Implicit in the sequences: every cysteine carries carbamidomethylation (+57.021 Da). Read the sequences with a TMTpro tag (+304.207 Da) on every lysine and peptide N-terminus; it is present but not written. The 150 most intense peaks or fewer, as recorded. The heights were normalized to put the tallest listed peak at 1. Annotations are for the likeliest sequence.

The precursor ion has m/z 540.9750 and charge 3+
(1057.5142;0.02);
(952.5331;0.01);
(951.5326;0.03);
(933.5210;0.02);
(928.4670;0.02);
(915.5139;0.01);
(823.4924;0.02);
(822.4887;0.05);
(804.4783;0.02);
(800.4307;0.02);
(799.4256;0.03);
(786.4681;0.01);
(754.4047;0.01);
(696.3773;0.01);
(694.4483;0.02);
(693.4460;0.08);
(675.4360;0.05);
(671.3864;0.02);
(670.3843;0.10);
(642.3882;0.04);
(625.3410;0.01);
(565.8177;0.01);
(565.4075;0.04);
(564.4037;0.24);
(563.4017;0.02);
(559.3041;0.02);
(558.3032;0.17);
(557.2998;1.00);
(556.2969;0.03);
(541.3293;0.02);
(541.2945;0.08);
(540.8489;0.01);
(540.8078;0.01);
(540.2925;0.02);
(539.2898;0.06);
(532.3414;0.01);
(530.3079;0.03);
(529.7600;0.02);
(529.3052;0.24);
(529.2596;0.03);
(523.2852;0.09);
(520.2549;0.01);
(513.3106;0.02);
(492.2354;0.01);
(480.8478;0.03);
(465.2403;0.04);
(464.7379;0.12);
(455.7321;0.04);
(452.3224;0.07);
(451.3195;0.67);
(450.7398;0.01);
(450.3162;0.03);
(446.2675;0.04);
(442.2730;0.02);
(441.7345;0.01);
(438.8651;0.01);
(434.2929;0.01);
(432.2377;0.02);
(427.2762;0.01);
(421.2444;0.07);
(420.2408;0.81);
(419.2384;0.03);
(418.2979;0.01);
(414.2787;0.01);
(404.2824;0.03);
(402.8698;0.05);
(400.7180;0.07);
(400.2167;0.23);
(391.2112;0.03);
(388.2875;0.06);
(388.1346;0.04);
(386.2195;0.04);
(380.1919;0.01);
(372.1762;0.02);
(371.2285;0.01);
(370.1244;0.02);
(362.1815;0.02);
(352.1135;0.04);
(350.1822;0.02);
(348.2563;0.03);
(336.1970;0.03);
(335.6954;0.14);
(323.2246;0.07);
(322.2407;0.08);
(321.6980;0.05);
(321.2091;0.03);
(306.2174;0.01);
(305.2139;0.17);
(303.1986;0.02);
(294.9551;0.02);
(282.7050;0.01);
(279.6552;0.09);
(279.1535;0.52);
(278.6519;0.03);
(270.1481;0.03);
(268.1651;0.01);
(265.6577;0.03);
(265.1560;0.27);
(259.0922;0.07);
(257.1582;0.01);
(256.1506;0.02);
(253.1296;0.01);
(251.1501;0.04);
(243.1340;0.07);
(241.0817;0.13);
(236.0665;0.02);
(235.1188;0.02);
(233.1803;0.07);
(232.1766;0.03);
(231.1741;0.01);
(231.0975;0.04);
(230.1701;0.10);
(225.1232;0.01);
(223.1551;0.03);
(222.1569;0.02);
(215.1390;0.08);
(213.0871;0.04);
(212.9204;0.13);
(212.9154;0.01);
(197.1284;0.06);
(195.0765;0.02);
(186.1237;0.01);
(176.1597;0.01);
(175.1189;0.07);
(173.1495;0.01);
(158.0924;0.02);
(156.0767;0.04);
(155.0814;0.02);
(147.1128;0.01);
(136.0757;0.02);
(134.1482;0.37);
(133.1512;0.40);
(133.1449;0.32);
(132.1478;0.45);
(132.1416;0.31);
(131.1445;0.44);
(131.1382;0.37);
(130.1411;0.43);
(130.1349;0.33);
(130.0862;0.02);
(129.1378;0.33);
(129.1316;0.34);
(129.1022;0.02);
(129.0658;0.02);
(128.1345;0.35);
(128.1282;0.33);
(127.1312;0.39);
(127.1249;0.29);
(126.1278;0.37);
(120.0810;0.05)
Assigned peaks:
y1: 451.3195
y2: 564.4037
y2²⁺: 282.7050
y3: 693.4460
y4: 822.4887
y5: 951.5326
b1: 420.2408
b2: 557.2998
b2²⁺: 279.1535
b3: 670.3843
b3²⁺: 335.6954
b4: 799.4256
b4²⁺: 400.2167
b5: 928.4670
b5²⁺: 464.7379
b6: 1057.5142
b6²⁺: 529.2596
y1-NH3: 434.2929
y3-H2O: 675.4360
y4-H2O: 804.4783
y5-H2O: 933.5210
b2-H2O: 539.2898
b2-H2O²⁺: 270.1481
b4-H2O²⁺: 391.2112
b5-H2O²⁺: 455.7321
b6-H2O²⁺: 520.2549
a2: 529.3052
a3: 642.3882
internal-LE-CO: 215.1390
internal-HL-CO: 223.1551
internal-LE-H2O: 225.1232
internal-EE-CO: 231.0975
internal-EE-H2O: 241.0817
internal-LE: 243.1340
internal-HL: 251.1501
internal-EE: 259.0922
internal-HLE-H2O: 362.1815
internal-EEE-H2O: 370.1244
internal-LEE: 372.1762
internal-HLE: 380.1919
internal-EEE: 388.1346
cleaved tag: 305.2139
tag reporter: 126.1278
tag reporter: 127.1249
tag reporter: 127.1312
tag reporter: 128.1282
tag reporter: 128.1345
tag reporter: 129.1316
tag reporter: 129.1378
tag reporter: 130.1349
tag reporter: 130.1411
tag reporter: 131.1382
tag reporter: 131.1445
tag reporter: 132.1416
tag reporter: 132.1478
tag reporter: 133.1449
tag reporter: 133.1512
tag reporter: 134.1482
b2²⁺ 13C: 279.6552
cleaved tag 13C: 306.2174
b3²⁺ 13C: 336.1970
b4²⁺ 13C: 400.7180
b1 13C: 421.2444
y1 13C: 452.3224
b5²⁺ 13C: 465.2403
b6²⁺ 13C: 529.7600
a2 13C: 530.3079
b2-H2O 13C: 540.2925
b2 13C: 558.3032
b2 13C2: 559.3041
y2 13C: 565.4075
b3 13C: 671.3864
y3 13C: 694.4483
b4 13C: 800.4307
y4 13C: 823.4924
y5 13C: 952.5331
Peptide candidates:
  DHLEEEIK, very high
PTMs: only the fixed ones | Error: +1.0 ppm | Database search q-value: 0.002 | Observed mass: 1619.903 Da | Order taken from the database: none

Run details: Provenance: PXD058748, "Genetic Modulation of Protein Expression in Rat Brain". The sample derives from Rattus norvegicus. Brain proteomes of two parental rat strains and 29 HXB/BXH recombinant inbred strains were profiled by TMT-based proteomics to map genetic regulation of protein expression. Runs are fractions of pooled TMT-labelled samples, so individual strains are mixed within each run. Sample conditions: material: whole brain. Digestion of the proteins employed trypsin. Measured on Orbitrap Fusion (HCD).